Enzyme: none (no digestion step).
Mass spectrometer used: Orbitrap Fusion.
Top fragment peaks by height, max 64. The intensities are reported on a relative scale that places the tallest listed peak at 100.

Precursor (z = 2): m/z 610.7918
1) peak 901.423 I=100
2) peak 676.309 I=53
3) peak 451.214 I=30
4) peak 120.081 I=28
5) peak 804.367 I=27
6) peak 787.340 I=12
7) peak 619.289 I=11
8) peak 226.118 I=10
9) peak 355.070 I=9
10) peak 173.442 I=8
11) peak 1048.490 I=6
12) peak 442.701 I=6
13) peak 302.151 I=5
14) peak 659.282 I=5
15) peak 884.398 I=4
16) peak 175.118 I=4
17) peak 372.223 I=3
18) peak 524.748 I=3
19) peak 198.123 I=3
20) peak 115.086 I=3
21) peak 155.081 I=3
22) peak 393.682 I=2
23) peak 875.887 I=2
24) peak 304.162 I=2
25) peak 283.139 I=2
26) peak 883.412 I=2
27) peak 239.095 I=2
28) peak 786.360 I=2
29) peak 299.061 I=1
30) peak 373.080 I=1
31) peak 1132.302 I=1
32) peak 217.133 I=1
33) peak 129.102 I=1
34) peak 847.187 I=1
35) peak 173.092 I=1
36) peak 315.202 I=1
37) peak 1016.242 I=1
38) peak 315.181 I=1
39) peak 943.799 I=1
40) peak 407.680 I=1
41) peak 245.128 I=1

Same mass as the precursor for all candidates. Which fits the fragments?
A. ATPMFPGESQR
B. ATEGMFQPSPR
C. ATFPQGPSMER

ATFPQGPSMER, candidate C.

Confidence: 99%
Annotation:
- 120.081: immonium F
- 155.081: b2-H2O
- 173.092: b2
- 175.118: y1
- 198.123: int(PQ-CO)
- 217.133: int(FP-CO)
- 226.118: int(PQ)
- 245.128: int(FP)
- 283.139: int(PQG)
- 302.151: b3-H2O
- 304.162: y2
- 393.682: y7-H2O^2
- 442.701: y8-NH3^2
- 451.214: y8^2
- 524.748: y9^2
- 619.289: y5
- 659.282: y6-NH3
- 676.309: y6
- 786.360: y7-H2O
- 787.340: y7-NH3
- 804.367: y7
- 883.412: y8-H2O
- 884.398: y8-NH3
- 901.423: y8
- 1048.490: y9